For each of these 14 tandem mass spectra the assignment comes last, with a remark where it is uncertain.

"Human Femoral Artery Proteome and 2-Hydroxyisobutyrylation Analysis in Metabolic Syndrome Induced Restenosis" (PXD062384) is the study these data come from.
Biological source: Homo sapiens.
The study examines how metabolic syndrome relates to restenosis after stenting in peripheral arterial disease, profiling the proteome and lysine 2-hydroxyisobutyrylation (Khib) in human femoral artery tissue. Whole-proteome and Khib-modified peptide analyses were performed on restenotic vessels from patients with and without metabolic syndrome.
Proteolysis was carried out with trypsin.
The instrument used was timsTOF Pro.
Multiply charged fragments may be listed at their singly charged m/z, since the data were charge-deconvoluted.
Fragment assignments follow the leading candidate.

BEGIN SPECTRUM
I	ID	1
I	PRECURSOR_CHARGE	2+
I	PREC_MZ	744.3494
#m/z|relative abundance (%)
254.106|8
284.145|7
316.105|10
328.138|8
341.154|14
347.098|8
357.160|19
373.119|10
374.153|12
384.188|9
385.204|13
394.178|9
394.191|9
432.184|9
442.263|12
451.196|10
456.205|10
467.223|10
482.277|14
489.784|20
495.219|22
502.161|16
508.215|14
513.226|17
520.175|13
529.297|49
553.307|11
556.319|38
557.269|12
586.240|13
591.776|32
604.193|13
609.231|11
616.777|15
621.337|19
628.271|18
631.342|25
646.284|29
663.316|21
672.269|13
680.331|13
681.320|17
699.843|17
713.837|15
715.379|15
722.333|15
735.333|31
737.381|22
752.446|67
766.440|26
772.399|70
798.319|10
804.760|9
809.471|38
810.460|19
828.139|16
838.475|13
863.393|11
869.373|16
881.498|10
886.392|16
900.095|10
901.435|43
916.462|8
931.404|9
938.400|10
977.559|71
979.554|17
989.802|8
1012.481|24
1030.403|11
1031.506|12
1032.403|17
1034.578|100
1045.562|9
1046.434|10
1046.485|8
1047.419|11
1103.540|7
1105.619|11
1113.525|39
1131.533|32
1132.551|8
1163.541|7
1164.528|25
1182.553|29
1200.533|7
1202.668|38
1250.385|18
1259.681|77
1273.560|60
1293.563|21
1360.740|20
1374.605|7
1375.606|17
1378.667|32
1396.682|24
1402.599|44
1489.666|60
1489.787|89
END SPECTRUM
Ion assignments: none
Putative peptide: unknown

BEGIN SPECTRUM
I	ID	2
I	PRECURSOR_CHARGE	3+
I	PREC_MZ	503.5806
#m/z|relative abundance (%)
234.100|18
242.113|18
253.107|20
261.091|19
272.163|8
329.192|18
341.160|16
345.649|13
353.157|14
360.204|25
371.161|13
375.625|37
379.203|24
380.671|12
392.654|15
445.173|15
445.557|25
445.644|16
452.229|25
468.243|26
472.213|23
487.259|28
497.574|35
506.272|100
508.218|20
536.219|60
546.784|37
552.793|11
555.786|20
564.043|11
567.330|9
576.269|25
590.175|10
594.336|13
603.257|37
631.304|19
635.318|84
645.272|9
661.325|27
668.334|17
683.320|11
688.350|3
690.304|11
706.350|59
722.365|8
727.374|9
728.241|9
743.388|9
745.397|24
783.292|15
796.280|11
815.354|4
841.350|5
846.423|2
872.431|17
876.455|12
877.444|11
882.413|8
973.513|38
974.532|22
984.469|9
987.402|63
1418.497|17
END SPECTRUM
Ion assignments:
  506.272 y4+
  635.318 y5+ +E
  706.350 y6+ +A
  876.455 y8+ +GI
  973.513 y9+ +P
  487.259 y9++
  555.786 y10++ +H
  445.557 y12+++ +SH
  536.219 b5+
  690.304 b7+ +PG
  345.649 b7++
  688.350 y6-H2O+
  546.784 y10-H2O++
  497.574 precursor-H2O+++
  468.243 internal-PGIAE
Putative peptide: SSSHHPGIAEFPSR [0.99]
Theoretical neutral mass: 1507.7168 Da
Error: +2.1 ppm
Cleavage: one end was not made by the enzyme

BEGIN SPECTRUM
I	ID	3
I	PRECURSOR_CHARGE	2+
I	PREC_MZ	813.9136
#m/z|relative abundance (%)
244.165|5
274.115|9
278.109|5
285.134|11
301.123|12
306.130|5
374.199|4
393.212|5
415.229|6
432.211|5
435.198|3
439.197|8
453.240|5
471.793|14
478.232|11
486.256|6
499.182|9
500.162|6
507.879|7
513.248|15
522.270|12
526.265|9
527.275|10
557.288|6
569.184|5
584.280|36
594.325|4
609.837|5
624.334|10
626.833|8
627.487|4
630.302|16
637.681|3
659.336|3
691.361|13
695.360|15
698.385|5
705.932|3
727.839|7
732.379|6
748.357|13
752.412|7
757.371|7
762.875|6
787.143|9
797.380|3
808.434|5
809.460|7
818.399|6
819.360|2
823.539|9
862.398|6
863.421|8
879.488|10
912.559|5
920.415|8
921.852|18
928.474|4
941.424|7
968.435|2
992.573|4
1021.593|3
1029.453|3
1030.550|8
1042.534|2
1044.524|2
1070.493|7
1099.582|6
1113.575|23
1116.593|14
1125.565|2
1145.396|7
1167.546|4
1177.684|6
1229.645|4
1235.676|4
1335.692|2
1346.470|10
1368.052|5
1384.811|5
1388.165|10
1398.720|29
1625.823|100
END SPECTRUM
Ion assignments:
  435.198 y3+ +MER
  695.360 y5+ +FL
  808.434 y6+ +I
  879.488 y7+ +A
  1042.534 y8+ +Y
  1113.575 y9+ +A
  557.288 y9++
  513.248 b4+
  584.280 b5+ +A
  818.399 b7+ +YA
  748.357 y12-NH3++
Putative peptide: LDFHAYAIFLMER at M+1 [0.99]
Theoretical neutral mass: 1624.8072 Da

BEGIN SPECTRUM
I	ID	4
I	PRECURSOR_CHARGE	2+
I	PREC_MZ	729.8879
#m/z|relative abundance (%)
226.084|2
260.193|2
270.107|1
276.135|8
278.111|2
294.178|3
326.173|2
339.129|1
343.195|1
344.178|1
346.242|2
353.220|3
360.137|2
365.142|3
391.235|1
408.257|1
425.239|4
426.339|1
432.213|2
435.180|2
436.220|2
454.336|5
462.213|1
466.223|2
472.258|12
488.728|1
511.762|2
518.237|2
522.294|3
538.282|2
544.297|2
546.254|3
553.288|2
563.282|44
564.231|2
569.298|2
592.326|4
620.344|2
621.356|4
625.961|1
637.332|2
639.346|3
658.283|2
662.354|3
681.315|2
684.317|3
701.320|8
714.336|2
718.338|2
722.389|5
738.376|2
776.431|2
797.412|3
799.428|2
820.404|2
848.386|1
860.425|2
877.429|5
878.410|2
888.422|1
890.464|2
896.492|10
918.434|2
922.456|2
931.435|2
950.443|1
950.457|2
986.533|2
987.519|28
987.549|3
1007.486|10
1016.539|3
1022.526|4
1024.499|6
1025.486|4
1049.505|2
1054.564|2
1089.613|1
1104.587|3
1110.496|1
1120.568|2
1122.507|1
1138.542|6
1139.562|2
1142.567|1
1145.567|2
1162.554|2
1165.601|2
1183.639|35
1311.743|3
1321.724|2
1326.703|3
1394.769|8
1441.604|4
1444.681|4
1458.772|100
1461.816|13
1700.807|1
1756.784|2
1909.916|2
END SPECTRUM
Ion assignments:
  294.178 y2+ +FK
  466.223 y4+ +GN[Deamidated]
  563.282 y5+ +P
  662.354 y6+ +V
  890.464 y8+ +DL
  987.519 y9+ +P
  1183.639 y11+ +PV
  592.326 y11++
  1311.743 y12+ +K
  276.135 b2+ +M[Oxidation]K
  472.258 b4+ +PV
  797.412 b7+ +PDL
  896.492 b8+ +V
  1165.601 b11+ +PGN[Deamidated]
  546.254 y5-NH3+
  620.344 b6-CH4SO+
  1458.772 precursor+
  270.107 internal-PGN[Deamidated]
  326.173 internal-PDL
  425.239 internal-VPDL
  522.294 internal-PVPDL
Putative peptide: M[Oxidation]KPVPDLVPGN[Deamidated]FK [0.85]
Theoretical neutral mass: 1457.7588 Da
Error: +1.7 ppm

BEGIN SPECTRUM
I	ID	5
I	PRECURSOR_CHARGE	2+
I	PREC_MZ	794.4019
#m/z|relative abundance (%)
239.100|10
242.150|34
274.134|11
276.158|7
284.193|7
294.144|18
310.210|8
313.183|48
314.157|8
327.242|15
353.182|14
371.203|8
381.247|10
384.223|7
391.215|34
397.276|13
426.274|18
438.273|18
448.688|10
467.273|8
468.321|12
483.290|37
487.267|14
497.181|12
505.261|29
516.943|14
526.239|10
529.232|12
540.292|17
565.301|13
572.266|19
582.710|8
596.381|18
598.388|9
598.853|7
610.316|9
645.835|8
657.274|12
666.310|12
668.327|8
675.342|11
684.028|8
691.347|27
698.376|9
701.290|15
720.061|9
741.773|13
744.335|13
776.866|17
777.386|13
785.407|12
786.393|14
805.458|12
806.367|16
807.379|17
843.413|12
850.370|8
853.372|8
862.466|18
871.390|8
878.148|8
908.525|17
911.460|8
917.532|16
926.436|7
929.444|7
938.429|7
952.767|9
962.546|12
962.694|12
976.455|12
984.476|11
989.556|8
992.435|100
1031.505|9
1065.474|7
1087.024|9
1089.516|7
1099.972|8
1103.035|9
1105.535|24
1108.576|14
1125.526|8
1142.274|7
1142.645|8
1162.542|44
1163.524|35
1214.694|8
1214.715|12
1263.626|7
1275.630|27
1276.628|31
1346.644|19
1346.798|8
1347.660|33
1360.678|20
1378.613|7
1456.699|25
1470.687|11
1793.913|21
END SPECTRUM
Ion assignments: none
Putative peptide: none found

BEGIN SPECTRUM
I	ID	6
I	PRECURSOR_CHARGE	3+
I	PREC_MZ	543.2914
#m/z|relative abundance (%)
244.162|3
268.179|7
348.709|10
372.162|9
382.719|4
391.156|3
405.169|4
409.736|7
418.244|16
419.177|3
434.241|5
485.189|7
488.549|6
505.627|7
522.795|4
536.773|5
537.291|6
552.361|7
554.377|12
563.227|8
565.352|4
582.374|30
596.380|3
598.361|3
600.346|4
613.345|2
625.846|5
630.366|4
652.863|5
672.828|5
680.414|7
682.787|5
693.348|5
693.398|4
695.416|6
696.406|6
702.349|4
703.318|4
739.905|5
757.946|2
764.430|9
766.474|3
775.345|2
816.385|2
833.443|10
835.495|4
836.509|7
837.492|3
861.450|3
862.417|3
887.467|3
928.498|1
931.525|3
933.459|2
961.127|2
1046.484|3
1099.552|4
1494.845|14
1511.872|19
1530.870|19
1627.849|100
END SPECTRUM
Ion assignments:
  244.162 y2+ +PK
  598.361 y6+
  695.416 y7+ +P
  862.417 y8+ +S[Phospho]
  1046.484 y10+ +PS
  582.374 b5+
  933.459 b8+ +PSS[Phospho]
  764.430 y8-H3PO4+
  382.719 y8-H3PO4++
  268.179 b2-NH3+
  565.352 b5-NH3+
  418.244 b8-H3PO4++
  554.377 a5+
  537.291 precursor-H2O+++
Putative peptide: KRPSLPSS[Phospho]PSPGLPK [0.80]

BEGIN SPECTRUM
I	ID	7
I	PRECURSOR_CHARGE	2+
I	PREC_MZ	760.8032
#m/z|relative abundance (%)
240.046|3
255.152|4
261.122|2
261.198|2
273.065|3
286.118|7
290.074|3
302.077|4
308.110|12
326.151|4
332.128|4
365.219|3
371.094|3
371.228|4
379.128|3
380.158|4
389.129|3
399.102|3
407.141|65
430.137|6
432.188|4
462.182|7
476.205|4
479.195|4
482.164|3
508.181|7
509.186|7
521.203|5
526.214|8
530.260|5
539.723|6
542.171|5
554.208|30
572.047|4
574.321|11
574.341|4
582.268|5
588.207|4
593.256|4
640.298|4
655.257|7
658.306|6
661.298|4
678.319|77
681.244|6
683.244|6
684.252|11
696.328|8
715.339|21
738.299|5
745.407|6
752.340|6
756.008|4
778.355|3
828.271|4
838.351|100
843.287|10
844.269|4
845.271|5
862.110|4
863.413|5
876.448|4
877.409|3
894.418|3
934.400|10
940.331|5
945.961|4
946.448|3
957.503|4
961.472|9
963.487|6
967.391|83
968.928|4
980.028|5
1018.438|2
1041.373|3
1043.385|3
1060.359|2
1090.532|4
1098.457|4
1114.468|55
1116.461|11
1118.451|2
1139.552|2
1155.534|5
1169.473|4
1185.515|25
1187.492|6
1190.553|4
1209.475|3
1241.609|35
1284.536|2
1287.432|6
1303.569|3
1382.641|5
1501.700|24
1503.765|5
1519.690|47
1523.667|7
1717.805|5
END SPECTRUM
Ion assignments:
  678.319 y5+
  838.351 y6+ +C[Carbamidomethyl]
  967.391 y7+ +E
  1114.468 y8+ +F
  1185.515 y9+ +A
  593.256 y9++
  407.141 b3+ +C[Cysteinyl]LA
  554.208 b4+ +F
  683.244 b5+ +E
  843.287 b6+ +C[Carbamidomethyl]
  940.331 b7+ +P
  661.298 y5-NH3+
  389.129 b3-H2O+
  308.110 a2+
  526.214 a4+
  655.257 a5+
  508.181 internal-AFEC[Carbamidomethyl]
Putative peptide: C[Cysteinyl]LAFEC[Carbamidomethyl]PENYR [0.85]
Theoretical neutral mass: 1519.5894 Da
Error: +1.6 ppm

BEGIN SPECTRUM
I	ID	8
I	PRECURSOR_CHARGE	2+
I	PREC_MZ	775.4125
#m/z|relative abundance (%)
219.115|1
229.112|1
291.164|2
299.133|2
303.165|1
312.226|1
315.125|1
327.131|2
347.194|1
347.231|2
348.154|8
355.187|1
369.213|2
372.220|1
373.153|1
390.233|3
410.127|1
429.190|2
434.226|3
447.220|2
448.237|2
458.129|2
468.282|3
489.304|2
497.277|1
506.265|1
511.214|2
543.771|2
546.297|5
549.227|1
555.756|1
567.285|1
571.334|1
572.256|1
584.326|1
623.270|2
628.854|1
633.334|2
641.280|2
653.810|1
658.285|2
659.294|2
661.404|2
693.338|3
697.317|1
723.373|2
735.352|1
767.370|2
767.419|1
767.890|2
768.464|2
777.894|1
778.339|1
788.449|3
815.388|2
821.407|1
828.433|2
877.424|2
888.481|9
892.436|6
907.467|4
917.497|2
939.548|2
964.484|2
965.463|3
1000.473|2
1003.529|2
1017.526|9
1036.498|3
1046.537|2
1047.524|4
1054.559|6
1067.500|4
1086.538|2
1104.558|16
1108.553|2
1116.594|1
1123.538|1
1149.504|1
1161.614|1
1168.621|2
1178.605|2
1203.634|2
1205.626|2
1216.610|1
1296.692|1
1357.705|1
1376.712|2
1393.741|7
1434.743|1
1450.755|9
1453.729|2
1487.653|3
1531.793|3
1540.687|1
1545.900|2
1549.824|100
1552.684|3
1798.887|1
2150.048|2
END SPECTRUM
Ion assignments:
  347.194 y3+ +AEK
  434.226 y4+ +S
  788.449 y7+ +QLL
  917.497 y8+ +E
  1054.559 y9+ +H
  584.326 y10++ +L
  1296.692 y11+ +E
  1393.741 y12+ +P
  1450.755 y13+ +G
  633.334 b6+
  1003.529 b9+ +EQL
  1116.594 b10+ +L
  1203.634 b11+ +S
  1376.712 y12-NH3+
  1549.824 precursor+
Putative peptide: VGPELHEQLLSAEK [0.90]
Theoretical neutral mass: 1548.8148 Da
Error: -2.8 ppm
Cleavage: one end was not made by the enzyme

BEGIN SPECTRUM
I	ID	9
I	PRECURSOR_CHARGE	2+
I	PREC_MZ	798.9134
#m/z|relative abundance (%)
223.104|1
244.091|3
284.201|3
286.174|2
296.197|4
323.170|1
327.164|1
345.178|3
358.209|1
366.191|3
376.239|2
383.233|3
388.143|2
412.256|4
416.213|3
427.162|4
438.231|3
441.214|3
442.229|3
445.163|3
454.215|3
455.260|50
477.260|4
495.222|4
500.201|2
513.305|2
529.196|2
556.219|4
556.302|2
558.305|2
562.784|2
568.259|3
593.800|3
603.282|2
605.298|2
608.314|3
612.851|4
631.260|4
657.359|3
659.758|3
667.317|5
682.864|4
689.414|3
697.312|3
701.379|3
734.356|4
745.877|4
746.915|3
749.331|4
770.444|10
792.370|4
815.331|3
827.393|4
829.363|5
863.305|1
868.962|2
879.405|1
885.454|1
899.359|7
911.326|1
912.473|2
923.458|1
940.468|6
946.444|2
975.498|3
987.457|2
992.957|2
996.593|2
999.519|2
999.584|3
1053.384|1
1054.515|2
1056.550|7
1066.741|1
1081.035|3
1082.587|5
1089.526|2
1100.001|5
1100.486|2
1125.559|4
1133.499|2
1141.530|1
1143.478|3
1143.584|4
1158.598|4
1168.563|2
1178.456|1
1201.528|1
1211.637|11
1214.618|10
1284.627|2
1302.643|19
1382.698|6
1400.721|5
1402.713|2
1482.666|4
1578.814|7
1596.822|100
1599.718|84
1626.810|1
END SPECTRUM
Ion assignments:
  358.209 y3+ +PNK
  455.260 y4+ +P
  556.302 y5+ +T
  657.359 y6+ +T
  770.444 y7+ +I
  885.454 y8+ +D
  999.519 y9+ +N
  1056.550 y10+ +G
  1214.618 y12+ +GT
  1400.721 y14+ +VS
  296.197 b3+ +PVV
  383.233 b4+ +S
  827.393 b9+
  940.468 b10+ +I
  438.231 y4-NH3+
  1284.627 y13-NH3+
  1382.698 y14-H2O+
  923.458 b10-NH3+
  1125.559 b12-NH3+
  1596.822 precursor+
  345.178 internal-VSGT
Putative peptide: PVVSGTGNDITTPPNK [0.99]
Theoretical neutral mass: 1595.8155 Da
Error: -2.0 ppm

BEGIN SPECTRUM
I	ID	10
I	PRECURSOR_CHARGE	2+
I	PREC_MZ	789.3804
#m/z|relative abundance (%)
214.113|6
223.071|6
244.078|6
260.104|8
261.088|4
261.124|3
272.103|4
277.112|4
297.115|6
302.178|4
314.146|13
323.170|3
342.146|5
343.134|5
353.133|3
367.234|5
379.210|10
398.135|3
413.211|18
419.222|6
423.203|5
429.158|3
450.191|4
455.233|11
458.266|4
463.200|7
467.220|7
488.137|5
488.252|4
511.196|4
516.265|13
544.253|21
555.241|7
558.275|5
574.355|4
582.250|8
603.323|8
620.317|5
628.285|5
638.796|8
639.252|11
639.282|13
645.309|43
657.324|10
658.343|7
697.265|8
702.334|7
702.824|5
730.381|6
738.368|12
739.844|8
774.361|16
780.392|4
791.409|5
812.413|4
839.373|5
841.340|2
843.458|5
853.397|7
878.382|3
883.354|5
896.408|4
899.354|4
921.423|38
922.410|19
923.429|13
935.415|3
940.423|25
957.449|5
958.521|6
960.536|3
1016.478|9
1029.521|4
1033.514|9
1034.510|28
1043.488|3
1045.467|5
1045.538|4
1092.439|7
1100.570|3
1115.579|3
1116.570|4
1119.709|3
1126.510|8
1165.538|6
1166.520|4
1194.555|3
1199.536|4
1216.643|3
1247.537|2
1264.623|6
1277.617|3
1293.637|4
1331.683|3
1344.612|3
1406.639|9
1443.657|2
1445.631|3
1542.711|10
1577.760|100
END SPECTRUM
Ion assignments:
  379.210 y3+ +GFR
  516.265 y4+ +H
  645.309 y5+ +E
  774.361 y6+ +E
  921.423 y7+ +F
  1034.510 y8+ +I
  1165.538 y9+ +M
  739.844 y12++ +GQQ
  413.211 b4+
  544.253 b5+ +M
  1199.536 b10+
  702.334 b12++ +GF
  628.285 y5-NH3+
  1016.478 y8-H2O+
  638.796 y10-NH3++
  702.824 y11-NH3++
  1045.467 b9-NH3+
  314.146 internal-GQQ
Putative peptide: VGQQMIFEEHGFR [0.99]
Theoretical neutral mass: 1576.7456 Da
Error: +0.4 ppm
Cleavage: one end was not made by the enzyme

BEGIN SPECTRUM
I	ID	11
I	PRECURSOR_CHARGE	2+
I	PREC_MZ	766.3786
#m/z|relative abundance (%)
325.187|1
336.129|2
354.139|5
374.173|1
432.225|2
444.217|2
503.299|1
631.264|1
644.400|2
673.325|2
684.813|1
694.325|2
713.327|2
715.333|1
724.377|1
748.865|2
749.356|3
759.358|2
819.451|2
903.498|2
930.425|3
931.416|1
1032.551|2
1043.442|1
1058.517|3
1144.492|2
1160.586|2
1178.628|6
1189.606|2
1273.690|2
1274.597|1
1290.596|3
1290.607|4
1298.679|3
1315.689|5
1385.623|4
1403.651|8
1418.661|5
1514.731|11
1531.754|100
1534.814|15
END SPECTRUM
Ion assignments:
  930.425 y7+
  1058.517 y8+ +K
  1290.596 y10+ +TM
  1418.661 y11+ +Q
  1385.623 b11+
  325.187 b3-H2O+
  684.813 b11-NH3++
  1531.754 precursor+
Putative peptide: LQTMKEELDFQK and a sodium ion in place of a proton (+21.982 Da), position not fixed by the fragments [0.40]

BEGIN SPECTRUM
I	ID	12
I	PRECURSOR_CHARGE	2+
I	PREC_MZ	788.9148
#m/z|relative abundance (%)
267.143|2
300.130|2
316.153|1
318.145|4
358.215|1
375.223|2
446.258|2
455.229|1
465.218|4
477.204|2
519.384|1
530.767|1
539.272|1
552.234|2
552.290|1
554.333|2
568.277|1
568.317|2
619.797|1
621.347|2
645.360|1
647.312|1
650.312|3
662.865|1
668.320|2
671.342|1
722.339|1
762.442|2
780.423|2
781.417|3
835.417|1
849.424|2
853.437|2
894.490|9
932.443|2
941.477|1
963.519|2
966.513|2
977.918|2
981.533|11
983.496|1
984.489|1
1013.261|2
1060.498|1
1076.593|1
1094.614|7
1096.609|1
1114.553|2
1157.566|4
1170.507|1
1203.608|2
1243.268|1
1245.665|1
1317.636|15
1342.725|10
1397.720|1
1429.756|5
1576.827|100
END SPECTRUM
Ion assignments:
  375.223 y3+ +DLK
  446.258 y4+ +A
  668.320 y6+ +E[Cation:Na]A
  781.417 y7+ +L
  894.490 y8+ +L
  981.533 y9+ +S
  1094.614 y10+ +L
  621.347 y11++ +F
  1342.725 y12+ +T
  1429.756 y13+ +S
  1317.636 b12+
  650.312 y6-H2O+
  963.519 y9-H2O+
  1076.593 y10-H2O+
  662.865 y12-H2O++
  318.145 b3-H2O+
  465.218 b4-H2O+
  1576.827 precursor+
Putative peptide: FSTFLSLLEAADLK with a sodium ion in place of a proton (+21.982 Da); the site is not settled [0.90]

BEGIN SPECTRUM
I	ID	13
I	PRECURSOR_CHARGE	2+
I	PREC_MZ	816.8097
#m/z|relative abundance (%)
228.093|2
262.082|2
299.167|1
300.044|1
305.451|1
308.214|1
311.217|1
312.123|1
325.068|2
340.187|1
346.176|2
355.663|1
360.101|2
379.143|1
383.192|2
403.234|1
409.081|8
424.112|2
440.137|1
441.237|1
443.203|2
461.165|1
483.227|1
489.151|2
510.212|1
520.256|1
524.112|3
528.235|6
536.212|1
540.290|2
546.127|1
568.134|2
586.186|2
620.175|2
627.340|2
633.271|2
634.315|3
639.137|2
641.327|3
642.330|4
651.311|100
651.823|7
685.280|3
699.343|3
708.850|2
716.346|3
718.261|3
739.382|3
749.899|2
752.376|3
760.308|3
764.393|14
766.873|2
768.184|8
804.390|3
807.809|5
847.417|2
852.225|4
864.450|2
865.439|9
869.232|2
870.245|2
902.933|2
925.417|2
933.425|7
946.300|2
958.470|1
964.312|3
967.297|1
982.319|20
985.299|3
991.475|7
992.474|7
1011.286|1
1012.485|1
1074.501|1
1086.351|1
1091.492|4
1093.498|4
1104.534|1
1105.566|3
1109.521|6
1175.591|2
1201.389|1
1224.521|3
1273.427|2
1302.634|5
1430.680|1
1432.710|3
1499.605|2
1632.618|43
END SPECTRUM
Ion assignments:
  651.311 y5+
  764.393 y6+ +I
  865.439 y7+ +T
  1109.521 y9+ +DE
  1224.521 y10+ +D
  409.081 b3+ +C[Cysteinyl]GE
  524.112 b4+ +D
  639.137 b5+ +D
  768.184 b6+ +E
  869.232 b7+ +T
  982.319 b8+ +I
  847.417 y7-H2O+
  1091.492 y9-H2O+
  964.312 b8-H2O+
  807.809 precursor-H2O++
  1632.618 precursor+
  360.101 internal-EDD
  441.237 internal-ETIP
Putative peptide: C[Cysteinyl]GEDDETIPSEYR [0.85]
Theoretical neutral mass: 1631.6080 Da
Error: -1.9 ppm

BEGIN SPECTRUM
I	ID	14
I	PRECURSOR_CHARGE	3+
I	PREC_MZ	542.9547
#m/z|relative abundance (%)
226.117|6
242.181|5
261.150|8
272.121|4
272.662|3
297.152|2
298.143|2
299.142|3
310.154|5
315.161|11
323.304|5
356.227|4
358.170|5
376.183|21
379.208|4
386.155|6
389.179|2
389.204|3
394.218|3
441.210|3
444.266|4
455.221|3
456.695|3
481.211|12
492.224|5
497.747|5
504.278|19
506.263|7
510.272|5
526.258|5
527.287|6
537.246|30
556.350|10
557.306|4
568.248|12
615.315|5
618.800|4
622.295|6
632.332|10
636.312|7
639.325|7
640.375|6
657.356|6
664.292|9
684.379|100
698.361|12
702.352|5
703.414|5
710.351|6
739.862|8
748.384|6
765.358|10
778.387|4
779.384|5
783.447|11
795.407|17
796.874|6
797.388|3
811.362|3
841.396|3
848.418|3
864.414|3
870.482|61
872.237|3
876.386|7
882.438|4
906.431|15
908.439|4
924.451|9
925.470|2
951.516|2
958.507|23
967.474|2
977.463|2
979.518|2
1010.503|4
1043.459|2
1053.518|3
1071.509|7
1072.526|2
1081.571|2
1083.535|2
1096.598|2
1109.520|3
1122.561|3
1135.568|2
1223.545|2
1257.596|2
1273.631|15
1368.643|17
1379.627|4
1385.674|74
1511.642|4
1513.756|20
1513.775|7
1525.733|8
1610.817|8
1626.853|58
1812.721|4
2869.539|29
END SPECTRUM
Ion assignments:
  376.183 y3+ +N[Deamidated]NK
  504.278 y4+ +K
  632.332 y5+ +Q
  795.407 y6+ +Y
  924.451 y7+ +E
  1071.509 y8+ +F
  636.312 y10++ +SL
  1385.674 y11+ +N
  1513.756 y12+ +K
  356.227 b3+ +LKN
  556.350 b5+ +SL
  703.414 b6+ +F
  358.170 y3-H2O+
  615.315 y5-NH3+
  778.387 y6-NH3+
  906.431 y7-H2O+
  1053.518 y8-H2O+
  1368.643 y11-NH3+
  748.384 y12-H2O++
  1626.853 precursor+
Putative peptide: LKNSLFEYQKN[Deamidated]NK [0.80] or LKNSLFEYQKNN[Deamidated]K [0.20]